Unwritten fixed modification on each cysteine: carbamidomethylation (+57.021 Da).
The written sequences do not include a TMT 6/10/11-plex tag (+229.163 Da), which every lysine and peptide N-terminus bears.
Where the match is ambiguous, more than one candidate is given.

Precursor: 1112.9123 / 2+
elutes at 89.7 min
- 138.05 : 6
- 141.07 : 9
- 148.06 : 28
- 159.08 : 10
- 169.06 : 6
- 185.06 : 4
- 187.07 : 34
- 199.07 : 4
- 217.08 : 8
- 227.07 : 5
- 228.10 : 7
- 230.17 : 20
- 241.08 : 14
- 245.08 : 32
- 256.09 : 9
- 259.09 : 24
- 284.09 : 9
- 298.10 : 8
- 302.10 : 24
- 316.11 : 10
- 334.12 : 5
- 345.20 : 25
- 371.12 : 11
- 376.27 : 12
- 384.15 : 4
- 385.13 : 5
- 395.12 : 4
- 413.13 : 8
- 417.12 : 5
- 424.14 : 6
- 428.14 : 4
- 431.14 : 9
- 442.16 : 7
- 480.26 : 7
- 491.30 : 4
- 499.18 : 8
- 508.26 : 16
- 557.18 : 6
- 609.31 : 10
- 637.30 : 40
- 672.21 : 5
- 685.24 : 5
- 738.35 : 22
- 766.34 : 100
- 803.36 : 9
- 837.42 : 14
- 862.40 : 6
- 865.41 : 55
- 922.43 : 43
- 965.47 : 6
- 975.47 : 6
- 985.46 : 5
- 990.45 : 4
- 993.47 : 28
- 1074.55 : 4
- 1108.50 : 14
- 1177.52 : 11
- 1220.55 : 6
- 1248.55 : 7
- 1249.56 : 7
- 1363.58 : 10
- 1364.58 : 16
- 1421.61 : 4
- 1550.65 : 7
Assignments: 148.06 (y1), 159.08 (int(AD-CO)), 187.07 (int(AD)), 217.08 (int(ED-CO)), 227.07 (int(ED-H2O)), 230.17 (cleaved tag), 245.08 (int(ED)), 259.09 (y2-H2O), 284.09 (int(DGE-H2O)), 302.10 (int(DGE)), 316.11 (y3-H2O), 334.12 (y3), 345.20 (b1), 417.12 (int(DGED)), 431.14 (int(GEDE)), 480.26 (a2), 508.26 (b2), 609.31 (a3), 637.30 (b3), 738.35 (a4), 766.34 (b4), 837.42 (a5), 865.41 (b5), 922.43 (b6), 965.47 (a7), 993.47 (b7), 1108.50 (b8), 1177.52 (b9-H3PO4), 1248.55 (b10-H3PO4), 1249.56 (b10-H3PO4 isotope), 1363.58 (b11-H3PO4)
Best candidate: DYEEVGADS(ph)ADGEDEGEE [99%]
Modifications: phosphorylation on S9 | Formula: C83[13C]4H127N19[15N]O46P | Matched intensity: 74% | Bonds covered: 10 of 17 | Protein's organism: Homo sapiens

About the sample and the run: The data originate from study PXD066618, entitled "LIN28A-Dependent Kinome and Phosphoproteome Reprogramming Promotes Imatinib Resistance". The sample comes from Homo sapiens. The sample: material: cells; medium: IMDM with GlutaMAX and 10% fetal bovine serum; extract: pSer/pThr phosphopeptides (Ti4+-IMAC). Protease for the digest: trypsin. Run on Q Exactive Plus, fragmented with HCD.